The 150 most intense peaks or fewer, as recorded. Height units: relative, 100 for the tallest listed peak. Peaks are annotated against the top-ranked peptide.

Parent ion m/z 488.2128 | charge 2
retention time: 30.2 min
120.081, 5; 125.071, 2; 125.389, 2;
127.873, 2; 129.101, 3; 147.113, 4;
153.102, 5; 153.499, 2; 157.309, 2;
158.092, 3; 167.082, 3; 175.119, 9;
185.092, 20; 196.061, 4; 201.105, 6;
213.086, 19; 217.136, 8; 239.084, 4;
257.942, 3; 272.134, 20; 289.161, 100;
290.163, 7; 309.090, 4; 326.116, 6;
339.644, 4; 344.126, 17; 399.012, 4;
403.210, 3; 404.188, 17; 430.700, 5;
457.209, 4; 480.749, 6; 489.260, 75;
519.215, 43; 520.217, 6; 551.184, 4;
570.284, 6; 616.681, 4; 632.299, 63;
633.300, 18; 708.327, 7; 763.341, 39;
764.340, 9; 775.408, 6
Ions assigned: y1-NH3 (158.092), y1 (175.119), a2 (185.092), b2 (213.086), y2-NH3 (272.134), y2 (289.161), y2 M+1 (290.163), b3-H2O (326.116), b3 (344.126), y3 (404.188), y7²⁺ (430.700), b4 (457.209), y4 (519.215), y4 M+1 (520.217), y5 (632.299), y5 M+1 (633.300), y6 (763.341), y6 M+1 (764.340)
Proposed sequence: DPMIDN[+0.9840]NR (0.99)
Modified residues: deamidation on N6 | Elemental formula: C38H62N12O16S | Monoisotopic mass: 974.4127 Da | Error: -1.7 ppm | Protein: Protein arginine N-methyltransferase 5 (PRMT5, O14744) | Protein positions: 527-534 | Species: Homo sapiens | Precursor neutral mass: 974.411 Da | Order not fixed by the main ion series: none

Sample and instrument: Organism: Homo sapiens. The protease here was trypsin. Spectra were acquired by HCD fragmentation.